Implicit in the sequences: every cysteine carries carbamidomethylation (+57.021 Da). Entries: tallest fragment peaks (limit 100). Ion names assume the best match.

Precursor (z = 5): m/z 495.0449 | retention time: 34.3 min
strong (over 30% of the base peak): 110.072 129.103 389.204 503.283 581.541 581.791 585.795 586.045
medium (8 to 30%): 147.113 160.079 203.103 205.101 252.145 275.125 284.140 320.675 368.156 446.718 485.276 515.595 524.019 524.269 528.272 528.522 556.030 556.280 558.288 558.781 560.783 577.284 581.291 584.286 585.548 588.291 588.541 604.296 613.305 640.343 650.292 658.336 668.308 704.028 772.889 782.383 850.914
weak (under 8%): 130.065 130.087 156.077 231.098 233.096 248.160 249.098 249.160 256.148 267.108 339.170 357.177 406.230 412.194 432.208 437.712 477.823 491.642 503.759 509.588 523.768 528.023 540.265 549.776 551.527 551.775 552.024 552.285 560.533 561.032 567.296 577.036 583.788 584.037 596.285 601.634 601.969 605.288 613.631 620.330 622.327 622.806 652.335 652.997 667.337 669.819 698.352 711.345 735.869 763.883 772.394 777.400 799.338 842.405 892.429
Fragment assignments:
| m/z | ion |
|---|---|
| 147.113 | y1 |
| 248.160 | y2 |
| 406.230 | y4 |
| 503.283 | y5 |
| 252.145 | y5^2 |
| 640.343 | y6 |
| 320.675 | y6^2 |
| 777.400 | y7 |
| 389.204 | y7^2 |
| 892.429 | y8 |
| 446.718 | y8^2 |
| 567.296 | y10^2 |
| 772.889 | y13^2 |
| 515.595 | y13^3 |
| 558.288 | y14^3 |
| 620.330 | y16^3 |
| 658.336 | y17^3 |
| 704.028 | y18^3 |
| 233.096 | b2 |
| 799.338 | b7 |
| 669.819 | b11^2 |
| 129.103 | y1-H2O |
| 130.087 | y1-NH3 |
| 485.276 | y5-H2O |
| 622.327 | y6-H2O |
| 437.712 | y8-H2O^2 |
| 558.781 | y10-NH3^2 |
| 622.806 | y11-NH3^2 |
| 763.883 | y13-H2O^2 |
| 205.101 | a2 |
| 491.642 | precursor-NH3^5 |
| 357.177 | int. QLN(+0.98) |
| 368.156 | int. TEH |
| 110.072 | immonium H |
Possible sequences:
1. MTEHNSVKPWQQLN(+0.98)HHPGTTK [98%]
PTMs: deamidation on N14
Chemical formula: C107H163N33O33S
Explained intensity: 42%
Cleavages seen: 14 of 20
Species: Homo sapiens
Precursor neutral mass: 2470.188 Da

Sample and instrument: The sample comes from Homo sapiens. Protein cleavage by trypsin. Spectra were acquired by HCD fragmentation.